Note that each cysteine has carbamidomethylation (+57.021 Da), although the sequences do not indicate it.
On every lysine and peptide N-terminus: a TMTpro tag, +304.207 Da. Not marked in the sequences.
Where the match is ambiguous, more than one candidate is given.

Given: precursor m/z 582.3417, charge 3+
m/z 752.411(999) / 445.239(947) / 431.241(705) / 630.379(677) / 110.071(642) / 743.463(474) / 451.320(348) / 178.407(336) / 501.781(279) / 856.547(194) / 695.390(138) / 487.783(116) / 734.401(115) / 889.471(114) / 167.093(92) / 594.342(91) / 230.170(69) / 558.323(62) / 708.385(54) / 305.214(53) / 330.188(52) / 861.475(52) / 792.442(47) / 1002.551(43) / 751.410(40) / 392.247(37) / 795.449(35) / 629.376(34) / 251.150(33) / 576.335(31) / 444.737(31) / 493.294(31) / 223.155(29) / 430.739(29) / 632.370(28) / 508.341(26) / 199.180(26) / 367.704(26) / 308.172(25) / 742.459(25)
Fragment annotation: none
Peptide: none found
Neutral mass: 1744.003 Da

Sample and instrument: The sample originates from Homo sapiens. The study tests whether degrading MDM2 (KTX-049, KT-253) activates p53 more potently than inhibiting it (DS-3032) in Merkel cell carcinoma. In this dataset, virus-positive MCC cell lines MKL-1 and WaGa were treated in triplicate with DMSO, KTX-049 or DS-3032 for 1 or 24 h. Their proteomes were profiled by TMT multiplexing, with each run being one fraction of a cell-line plex. Protease used: trypsin. Setup: Orbitrap Fusion Lumos, HCD.